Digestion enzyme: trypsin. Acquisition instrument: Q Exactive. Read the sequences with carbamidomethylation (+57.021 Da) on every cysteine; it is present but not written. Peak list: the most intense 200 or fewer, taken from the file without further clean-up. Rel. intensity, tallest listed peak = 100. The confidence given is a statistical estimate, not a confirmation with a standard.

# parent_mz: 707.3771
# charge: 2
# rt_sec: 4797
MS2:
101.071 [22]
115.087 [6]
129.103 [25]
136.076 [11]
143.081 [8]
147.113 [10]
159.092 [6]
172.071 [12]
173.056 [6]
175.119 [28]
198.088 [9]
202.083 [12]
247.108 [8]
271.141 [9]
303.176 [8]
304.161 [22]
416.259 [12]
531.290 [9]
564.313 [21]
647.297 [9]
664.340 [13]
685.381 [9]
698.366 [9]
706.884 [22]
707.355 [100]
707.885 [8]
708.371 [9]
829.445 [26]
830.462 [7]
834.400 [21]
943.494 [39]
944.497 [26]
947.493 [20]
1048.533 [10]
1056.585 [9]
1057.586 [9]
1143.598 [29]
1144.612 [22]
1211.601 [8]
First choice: AAQSLNGQLDIAGR
Confidence in the match: 0.99
PTMs: none | Formula: C58H100N20O21 | Monoisotopic mass: 1412.7372 Da | Precursor error: +1.7 ppm | Explained intensity: 40% | Precursor neutral mass: 1412.740 Da
Fragment assignments: 101.071 is Imm-Q; 115.087 is a2; 143.081 is b2; 172.071 is int(NG); 175.119 is y1; 271.141 is b3; 303.176 is y3; 416.259 is y4; 531.290 is y5; 698.366 is precursor-H2O++; 829.445 is y8; 943.494 is y9; 944.497 is y9 M+1; 1056.585 is y10; 1057.586 is y10 M+1; 1143.598 is y11